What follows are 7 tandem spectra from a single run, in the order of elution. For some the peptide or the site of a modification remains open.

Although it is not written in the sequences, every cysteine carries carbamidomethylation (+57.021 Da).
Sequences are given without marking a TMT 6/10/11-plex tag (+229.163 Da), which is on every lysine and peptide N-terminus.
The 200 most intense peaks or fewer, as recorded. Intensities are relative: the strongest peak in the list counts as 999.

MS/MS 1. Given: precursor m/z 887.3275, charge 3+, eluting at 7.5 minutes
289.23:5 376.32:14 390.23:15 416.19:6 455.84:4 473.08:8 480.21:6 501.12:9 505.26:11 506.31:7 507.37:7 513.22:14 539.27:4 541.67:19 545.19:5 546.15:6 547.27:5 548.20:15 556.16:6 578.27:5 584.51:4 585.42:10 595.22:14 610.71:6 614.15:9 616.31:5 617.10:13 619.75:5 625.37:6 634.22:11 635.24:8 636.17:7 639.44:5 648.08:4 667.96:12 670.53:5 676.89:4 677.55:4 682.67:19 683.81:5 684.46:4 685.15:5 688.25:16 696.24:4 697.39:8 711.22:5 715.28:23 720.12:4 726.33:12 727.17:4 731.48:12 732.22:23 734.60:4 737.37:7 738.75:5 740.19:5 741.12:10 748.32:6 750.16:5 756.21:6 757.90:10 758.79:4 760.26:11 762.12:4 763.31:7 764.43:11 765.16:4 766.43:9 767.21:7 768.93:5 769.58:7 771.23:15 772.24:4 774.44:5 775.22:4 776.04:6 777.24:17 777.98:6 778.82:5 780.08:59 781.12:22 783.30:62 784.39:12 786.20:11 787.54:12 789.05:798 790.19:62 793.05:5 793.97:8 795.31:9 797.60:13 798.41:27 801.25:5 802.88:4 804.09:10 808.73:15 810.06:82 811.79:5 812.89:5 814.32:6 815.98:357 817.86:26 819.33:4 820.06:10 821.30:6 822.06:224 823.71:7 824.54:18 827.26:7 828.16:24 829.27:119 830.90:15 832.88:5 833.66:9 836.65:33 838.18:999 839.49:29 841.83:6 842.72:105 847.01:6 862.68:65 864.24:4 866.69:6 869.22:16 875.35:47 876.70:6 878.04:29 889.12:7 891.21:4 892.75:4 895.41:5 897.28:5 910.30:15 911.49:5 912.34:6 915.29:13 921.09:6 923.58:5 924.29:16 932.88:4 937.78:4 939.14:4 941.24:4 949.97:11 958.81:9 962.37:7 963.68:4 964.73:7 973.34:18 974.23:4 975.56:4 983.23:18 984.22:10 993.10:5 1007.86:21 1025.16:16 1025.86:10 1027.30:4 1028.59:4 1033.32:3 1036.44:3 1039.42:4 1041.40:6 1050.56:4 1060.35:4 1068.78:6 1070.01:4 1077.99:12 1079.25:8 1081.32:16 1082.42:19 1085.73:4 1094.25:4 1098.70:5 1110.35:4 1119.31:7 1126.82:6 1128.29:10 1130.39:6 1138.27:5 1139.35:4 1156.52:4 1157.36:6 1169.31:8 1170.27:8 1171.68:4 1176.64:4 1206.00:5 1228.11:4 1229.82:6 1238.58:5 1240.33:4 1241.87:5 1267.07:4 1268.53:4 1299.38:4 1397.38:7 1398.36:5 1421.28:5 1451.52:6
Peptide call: HLDGEEDGSS(+79.97)DQS(+79.97)QAS(+79.97)GTTGGR, low, 40%; or HLDGEEDGS(+79.97)SDQS(+79.97)QAS(+79.97)GTTGGR, low, 40%; or HLDGEEDGS(+79.97)S(+79.97)DQSQAS(+79.97)GTTGGR, very low, 5%
Positional isomers that this scan does not fully resolve.
Marked peaks, taking the likeliest candidate: [(715.28, "y7"), (810.06, "y15-NH3++"), (1007.86, "b16-H3PO4++")]

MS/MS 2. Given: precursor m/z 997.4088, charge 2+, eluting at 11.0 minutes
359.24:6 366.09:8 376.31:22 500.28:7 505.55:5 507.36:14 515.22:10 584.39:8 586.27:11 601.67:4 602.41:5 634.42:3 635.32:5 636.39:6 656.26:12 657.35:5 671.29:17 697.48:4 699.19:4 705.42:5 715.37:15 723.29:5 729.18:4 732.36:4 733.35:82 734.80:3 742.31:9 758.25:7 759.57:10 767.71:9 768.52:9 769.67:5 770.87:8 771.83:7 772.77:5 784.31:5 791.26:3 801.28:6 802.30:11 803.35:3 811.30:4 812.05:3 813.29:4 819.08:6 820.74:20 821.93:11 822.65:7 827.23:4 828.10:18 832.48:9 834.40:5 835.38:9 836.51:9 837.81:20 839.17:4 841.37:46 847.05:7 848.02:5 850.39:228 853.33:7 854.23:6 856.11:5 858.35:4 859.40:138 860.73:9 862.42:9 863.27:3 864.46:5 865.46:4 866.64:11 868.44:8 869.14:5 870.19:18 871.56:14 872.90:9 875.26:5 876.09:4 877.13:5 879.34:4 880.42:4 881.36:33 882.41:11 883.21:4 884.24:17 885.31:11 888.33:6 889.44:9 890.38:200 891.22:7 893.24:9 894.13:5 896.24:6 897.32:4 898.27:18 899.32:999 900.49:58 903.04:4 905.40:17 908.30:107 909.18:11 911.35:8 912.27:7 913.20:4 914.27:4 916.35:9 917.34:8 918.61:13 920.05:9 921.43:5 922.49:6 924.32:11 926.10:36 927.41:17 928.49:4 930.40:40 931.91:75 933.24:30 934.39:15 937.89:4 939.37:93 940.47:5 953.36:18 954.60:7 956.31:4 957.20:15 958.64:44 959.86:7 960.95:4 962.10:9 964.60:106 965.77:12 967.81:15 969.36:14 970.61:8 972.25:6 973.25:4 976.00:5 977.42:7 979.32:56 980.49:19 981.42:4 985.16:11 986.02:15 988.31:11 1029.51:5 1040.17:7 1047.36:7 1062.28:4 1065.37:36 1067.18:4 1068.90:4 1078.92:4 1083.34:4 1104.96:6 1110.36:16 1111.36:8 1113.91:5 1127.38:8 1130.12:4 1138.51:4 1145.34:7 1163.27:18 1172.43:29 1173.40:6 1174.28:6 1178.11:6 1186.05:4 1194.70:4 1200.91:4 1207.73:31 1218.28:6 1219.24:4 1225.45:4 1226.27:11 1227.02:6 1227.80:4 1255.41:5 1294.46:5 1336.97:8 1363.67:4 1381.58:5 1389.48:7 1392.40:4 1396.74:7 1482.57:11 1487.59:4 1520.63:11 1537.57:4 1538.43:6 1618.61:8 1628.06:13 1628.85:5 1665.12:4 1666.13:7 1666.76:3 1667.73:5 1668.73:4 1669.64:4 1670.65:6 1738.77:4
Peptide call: ERSS(+79.97)SAS(+79.97)S(+79.97)PEMK, very low, 30%; or ERS(+79.97)SSAS(+79.97)S(+79.97)PEMK, very low, 25%; or ERSSS(+79.97)AS(+79.97)S(+79.97)PEMK, very low, 25%
Positional isomers that this scan does not fully resolve.
Marked peaks, taking the likeliest candidate: [(376.31, "y1"), (733.35, "y4"), (899.32, "a6"), (1207.73, "y8-H2O")]

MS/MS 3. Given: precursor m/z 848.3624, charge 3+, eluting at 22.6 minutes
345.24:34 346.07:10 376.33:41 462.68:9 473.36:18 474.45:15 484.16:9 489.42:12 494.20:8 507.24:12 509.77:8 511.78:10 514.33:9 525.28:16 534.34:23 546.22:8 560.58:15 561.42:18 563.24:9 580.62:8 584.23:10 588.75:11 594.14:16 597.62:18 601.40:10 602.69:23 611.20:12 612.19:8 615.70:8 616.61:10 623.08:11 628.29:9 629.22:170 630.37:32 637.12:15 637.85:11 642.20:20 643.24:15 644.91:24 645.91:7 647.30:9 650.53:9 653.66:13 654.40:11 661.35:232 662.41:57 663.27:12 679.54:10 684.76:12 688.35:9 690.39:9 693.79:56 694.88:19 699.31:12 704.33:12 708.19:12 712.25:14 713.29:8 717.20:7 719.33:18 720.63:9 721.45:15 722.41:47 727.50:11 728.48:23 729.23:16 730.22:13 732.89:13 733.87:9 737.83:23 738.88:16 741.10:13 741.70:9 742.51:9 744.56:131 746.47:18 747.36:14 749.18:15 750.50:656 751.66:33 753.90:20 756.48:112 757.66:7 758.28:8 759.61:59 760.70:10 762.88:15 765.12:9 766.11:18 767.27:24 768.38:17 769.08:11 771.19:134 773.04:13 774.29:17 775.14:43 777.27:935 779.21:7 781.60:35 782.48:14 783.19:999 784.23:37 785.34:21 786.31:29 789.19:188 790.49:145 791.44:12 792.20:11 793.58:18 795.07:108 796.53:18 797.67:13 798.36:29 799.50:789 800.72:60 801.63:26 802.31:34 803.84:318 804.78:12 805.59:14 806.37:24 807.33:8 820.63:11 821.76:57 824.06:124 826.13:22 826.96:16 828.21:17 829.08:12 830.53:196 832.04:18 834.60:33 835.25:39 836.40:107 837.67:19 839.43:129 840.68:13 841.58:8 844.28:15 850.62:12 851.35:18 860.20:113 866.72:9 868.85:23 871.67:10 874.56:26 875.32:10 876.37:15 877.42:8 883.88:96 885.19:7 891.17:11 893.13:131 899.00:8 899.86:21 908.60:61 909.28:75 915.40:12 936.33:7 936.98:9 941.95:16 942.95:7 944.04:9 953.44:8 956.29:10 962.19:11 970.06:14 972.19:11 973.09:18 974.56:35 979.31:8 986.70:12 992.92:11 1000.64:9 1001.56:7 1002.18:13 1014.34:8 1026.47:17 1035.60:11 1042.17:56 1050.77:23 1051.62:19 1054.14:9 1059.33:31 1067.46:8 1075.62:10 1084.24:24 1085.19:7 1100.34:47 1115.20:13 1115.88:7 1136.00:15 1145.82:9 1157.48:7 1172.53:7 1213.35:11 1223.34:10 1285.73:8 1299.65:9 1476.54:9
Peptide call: DGSGTPS(+79.97)RHS(+79.97)LSGSS(+79.97)PGMK, low, 45%; or DGSGT(+79.97)PSRHS(+79.97)LSGSS(+79.97)PGMK, very low, 25%; or DGS(+79.97)GTPSRHS(+79.97)LSGSS(+79.97)PGMK, very low, 10%
Positional isomers that this scan does not fully resolve.
Marked peaks, taking the likeliest candidate: [(345.24, "b1"), (376.33, "y1"), (534.34, "b8++"), (602.69, "b9++"), (629.22, "b5-H2O"), (630.37, "b5-H2O isotope"), (661.35, "y4"), (662.41, "y4 isotope"), (693.79, "b11-H3PO4++"), (744.56, "b6"), (777.27, "b12-H2O++"), (786.31, "b12++"), (874.56, "y7-H3PO4"), (893.13, "b15-H3PO4++"), (899.86, "y14-H3PO4++"), (1059.33, "y8")]

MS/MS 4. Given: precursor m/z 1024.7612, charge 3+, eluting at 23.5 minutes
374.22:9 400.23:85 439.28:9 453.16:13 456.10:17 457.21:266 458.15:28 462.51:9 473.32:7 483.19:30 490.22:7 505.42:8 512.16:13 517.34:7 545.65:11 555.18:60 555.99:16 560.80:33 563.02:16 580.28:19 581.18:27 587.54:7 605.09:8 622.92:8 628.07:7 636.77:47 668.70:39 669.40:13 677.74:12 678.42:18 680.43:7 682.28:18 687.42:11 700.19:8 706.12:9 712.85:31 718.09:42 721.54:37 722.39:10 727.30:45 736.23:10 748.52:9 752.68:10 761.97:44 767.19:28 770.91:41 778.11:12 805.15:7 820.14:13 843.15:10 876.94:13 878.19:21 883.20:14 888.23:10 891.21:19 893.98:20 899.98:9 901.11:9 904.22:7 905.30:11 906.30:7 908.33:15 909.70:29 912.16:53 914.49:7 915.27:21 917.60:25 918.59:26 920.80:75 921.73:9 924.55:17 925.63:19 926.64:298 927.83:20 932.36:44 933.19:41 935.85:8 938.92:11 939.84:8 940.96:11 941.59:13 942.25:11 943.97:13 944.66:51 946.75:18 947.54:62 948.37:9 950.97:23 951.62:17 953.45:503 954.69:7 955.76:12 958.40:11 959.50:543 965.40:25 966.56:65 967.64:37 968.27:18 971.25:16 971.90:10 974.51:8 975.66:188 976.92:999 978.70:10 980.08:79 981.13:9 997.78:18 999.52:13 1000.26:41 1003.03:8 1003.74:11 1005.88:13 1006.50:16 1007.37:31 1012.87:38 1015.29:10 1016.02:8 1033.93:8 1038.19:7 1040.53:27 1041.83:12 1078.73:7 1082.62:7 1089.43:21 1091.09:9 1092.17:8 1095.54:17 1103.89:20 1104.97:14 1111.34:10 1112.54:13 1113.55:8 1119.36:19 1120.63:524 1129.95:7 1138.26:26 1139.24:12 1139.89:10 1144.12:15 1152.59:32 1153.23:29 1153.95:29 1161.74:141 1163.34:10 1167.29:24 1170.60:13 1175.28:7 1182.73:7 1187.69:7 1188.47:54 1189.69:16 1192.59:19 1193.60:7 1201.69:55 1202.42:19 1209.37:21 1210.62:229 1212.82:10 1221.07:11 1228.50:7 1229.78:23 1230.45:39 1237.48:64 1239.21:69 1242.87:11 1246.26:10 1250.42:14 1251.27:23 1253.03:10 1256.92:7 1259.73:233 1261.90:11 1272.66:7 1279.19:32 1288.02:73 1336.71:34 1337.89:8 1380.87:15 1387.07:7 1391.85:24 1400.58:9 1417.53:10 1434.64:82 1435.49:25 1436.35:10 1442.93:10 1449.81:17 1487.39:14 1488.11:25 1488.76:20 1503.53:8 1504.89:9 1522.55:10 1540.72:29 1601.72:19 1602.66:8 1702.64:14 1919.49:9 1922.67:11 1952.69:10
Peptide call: SGT(+79.97)PPRQGS(+79.97)ITS(+79.97)PQANEQSVT(+79.97)PQR, very low, 35%; or S(+79.97)GTPPRQGS(+79.97)ITS(+79.97)PQANEQSVT(+79.97)PQR, very low, 25%; or SGT(+79.97)PPRQGS(+79.97)ITS(+79.97)PQANEQS(+79.97)VTPQR, very low, 10%; or SGT(+79.97)PPRQGS(+79.97)IT(+79.97)SPQANEQSVT(+79.97)PQR, very low, 5%
Positional isomers that this scan does not fully resolve.
Marked peaks, taking the likeliest candidate: [(400.23, "y3"), (457.21, "b3-H3PO4"), (458.15, "b3-H3PO4 isotope"), (483.19, "y4-H3PO4"), (555.18, "b3"), (555.99, "b3 isotope"), (581.18, "y4"), (636.77, "b10-H3PO4++"), (718.09, "y12++"), (770.91, "b12-H3PO4++"), (926.64, "y8-H3PO4"), (927.83, "y8-H3PO4 isotope"), (932.36, "b14++"), (975.66, "b16-H3PO4++"), (1007.37, "y8-NH3"), (1089.43, "b17++"), (1120.63, "y9-H2O"), (1210.62, "y21-H3PO4++"), (1259.73, "y21++"), (1288.02, "b21-H3PO4++"), (1434.64, "y12"), (1435.49, "y12 isotope"), (1540.72, "b12-H3PO4")]

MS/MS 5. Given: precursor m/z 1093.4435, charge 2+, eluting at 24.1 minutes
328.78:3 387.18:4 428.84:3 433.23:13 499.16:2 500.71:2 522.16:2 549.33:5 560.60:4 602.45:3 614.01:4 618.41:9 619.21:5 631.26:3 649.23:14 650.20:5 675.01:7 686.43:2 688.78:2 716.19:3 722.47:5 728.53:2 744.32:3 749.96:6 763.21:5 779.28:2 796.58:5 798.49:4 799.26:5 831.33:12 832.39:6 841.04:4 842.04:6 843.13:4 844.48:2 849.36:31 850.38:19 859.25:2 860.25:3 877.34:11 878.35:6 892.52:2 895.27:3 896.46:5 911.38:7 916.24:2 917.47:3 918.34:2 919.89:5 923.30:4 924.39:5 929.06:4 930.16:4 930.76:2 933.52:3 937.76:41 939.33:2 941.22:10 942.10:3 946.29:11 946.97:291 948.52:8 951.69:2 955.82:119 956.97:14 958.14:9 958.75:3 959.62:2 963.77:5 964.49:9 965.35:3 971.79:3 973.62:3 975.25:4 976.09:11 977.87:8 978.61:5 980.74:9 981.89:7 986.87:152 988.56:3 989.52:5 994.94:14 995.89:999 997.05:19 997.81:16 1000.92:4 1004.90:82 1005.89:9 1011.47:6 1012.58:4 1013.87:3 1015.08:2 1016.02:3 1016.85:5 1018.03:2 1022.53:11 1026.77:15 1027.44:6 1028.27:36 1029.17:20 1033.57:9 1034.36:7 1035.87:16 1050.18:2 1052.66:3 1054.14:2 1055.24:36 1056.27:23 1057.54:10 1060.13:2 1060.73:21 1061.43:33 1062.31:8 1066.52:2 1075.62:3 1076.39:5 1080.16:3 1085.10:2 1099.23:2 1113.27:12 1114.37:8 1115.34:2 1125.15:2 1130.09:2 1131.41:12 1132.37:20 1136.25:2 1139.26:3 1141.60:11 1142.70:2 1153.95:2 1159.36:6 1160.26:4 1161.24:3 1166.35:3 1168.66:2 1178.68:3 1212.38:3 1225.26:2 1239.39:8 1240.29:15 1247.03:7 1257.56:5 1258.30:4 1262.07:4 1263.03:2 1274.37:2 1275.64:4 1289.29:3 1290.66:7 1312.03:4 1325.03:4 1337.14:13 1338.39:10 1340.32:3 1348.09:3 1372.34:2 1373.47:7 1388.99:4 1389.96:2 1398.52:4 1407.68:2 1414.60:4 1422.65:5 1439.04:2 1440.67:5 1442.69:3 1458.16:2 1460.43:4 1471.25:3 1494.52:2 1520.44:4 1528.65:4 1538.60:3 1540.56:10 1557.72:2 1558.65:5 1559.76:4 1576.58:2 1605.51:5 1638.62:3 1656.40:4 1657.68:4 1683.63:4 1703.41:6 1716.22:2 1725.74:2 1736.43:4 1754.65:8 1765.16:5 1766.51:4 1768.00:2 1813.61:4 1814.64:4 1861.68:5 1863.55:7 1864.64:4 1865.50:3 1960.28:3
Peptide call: RYS(+79.97)GS(+79.97)DS(+79.97)DSISEGK, very low, 25%; or RYS(+79.97)GS(+79.97)DSDS(+79.97)ISEGK, very low, 10%; or RY(+79.97)S(+79.97)GSDS(+79.97)DSISEGK, very low, 5%; or RY(+79.97)SGS(+79.97)DS(+79.97)DSISEGK, very low, 5%
Positional isomers that this scan does not fully resolve.
Marked peaks, taking the likeliest candidate: [(849.36, "y6"), (850.38, "y6 isotope"), (1055.24, "b6"), (1056.27, "b6 isotope")]

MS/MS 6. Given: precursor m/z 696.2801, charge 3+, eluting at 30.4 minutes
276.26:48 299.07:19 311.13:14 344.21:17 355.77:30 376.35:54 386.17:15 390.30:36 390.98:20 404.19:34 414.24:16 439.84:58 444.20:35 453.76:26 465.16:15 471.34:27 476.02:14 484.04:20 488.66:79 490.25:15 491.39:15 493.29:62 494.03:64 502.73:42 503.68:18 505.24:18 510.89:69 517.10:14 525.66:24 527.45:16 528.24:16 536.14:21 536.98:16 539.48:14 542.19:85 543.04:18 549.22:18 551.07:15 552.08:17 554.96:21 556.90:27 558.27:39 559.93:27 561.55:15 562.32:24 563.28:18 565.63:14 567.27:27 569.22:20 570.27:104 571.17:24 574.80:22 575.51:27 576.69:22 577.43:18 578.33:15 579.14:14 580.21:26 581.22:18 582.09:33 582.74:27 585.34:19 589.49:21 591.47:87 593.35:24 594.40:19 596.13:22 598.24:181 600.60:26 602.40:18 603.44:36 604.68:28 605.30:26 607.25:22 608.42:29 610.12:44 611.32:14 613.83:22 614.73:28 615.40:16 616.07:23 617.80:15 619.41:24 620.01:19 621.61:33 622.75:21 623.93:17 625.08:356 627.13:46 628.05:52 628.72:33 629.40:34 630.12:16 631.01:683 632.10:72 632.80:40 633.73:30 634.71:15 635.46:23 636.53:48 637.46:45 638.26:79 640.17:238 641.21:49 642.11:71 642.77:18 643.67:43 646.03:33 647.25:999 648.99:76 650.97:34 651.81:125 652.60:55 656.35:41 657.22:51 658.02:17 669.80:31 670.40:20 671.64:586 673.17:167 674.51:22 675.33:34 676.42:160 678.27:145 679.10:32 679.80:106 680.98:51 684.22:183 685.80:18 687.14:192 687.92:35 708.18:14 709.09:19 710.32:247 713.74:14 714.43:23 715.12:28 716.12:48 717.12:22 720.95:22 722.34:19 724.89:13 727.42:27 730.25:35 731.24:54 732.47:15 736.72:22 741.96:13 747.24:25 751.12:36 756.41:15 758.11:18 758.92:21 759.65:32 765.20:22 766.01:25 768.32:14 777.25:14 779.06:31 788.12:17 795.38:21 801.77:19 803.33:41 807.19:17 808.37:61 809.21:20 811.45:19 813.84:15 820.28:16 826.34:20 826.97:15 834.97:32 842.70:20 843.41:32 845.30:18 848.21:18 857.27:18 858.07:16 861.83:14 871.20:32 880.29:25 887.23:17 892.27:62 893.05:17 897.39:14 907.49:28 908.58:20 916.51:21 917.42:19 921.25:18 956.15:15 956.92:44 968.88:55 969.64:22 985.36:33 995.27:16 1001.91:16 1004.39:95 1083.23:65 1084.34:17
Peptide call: QIVGT(+79.97)PVNS(+79.97)EDS(+79.97)DTR, very high, 98%
Marked peaks: [(471.34, "b2"), (542.19, "y8++ or a3"), (570.27, "b3"), (571.17, "b3 isotope"), (591.47, "y9++ or y10-H3PO4++"), (640.17, "y10++"), (673.17, "y5"), (710.32, "b5-H3PO4 or y12-H3PO4++"), (808.37, "b5"), (809.21, "b5 isotope"), (1004.39, "b7"), (1083.23, "y8")]

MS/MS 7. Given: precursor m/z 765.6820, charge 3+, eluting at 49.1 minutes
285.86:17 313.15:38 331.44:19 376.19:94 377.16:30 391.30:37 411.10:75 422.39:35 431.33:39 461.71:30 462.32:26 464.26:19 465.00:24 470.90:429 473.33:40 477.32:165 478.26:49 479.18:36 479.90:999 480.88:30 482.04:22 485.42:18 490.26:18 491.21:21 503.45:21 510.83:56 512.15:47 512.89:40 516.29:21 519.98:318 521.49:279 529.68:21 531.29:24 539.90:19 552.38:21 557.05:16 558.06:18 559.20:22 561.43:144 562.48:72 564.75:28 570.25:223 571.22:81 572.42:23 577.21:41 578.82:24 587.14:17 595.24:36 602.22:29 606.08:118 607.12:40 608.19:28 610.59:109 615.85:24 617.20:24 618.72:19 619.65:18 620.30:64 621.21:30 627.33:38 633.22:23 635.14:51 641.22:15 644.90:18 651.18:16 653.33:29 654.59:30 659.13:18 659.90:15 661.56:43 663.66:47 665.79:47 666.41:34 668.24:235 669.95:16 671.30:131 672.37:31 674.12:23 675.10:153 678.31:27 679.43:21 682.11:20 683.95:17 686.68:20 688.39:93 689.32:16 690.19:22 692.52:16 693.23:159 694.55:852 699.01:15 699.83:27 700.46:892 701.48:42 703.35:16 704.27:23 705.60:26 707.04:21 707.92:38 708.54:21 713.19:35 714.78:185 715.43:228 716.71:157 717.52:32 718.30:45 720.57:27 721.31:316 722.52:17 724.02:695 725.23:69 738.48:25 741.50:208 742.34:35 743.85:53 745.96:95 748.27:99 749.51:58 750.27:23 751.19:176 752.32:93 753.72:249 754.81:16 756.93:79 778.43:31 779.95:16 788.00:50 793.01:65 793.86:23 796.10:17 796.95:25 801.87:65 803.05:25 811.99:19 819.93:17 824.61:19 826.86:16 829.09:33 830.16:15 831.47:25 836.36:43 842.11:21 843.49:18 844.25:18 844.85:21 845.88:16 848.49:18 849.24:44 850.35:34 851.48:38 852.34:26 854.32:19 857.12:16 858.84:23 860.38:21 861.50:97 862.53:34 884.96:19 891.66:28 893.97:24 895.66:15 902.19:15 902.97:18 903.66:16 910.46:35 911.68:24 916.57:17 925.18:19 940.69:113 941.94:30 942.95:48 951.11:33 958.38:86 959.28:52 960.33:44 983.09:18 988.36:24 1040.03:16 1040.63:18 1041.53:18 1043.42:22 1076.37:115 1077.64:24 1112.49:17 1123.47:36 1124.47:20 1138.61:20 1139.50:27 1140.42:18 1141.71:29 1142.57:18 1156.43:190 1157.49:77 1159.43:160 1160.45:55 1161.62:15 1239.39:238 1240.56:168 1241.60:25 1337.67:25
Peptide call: T(+79.97)PSSS(+79.97)PPIT(+79.97)PPASETK, low, 40%; or T(+79.97)PSS(+79.97)SPPIT(+79.97)PPASETK, very low, 35%; or T(+79.97)PS(+79.97)SSPPIT(+79.97)PPASETK, very low, 15%
Positional isomers that this scan does not fully resolve.
Marked peaks, taking the likeliest candidate: [(376.19, "y1"), (377.16, "y1 isotope"), (411.10, "b1"), (477.32, "y2"), (478.26, "y2 isotope"), (479.90, "y7++"), (521.49, "y8-H3PO4++"), (561.43, "y8-H2O++"), (570.25, "y8++"), (595.24, "b3"), (606.08, "y3"), (607.12, "y3 isotope"), (675.10, "y11-H3PO4++ or y10++"), (693.23, "y4"), (714.78, "y11-H2O++"), (724.02, "y11++"), (751.19, "b5-H3PO4"), (752.32, "b5-H3PO4 isotope"), (849.24, "b5"), (861.50, "y6"), (862.53, "y6 isotope"), (958.38, "y7"), (959.28, "y7 isotope"), (1043.42, "b7"), (1139.50, "y8"), (1140.42, "y8 isotope"), (1156.43, "b8"), (1157.49, "b8 isotope"), (1239.39, "b9-H3PO4"), (1240.56, "b9-H3PO4 isotope")]

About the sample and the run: The sample is from Homo sapiens. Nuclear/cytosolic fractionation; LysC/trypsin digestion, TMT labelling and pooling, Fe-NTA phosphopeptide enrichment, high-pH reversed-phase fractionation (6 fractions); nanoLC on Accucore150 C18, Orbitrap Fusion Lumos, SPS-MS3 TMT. Sample conditions: strain: HEK293T; material: cells; extract: phosphopeptide enrichment (Fe-NTA); fraction: 2. The sample was digested using trypsin. Fragmentation: CID; instrument: Orbitrap Fusion Lumos. The fragment scans are low resolution (about ±0.5 m/z).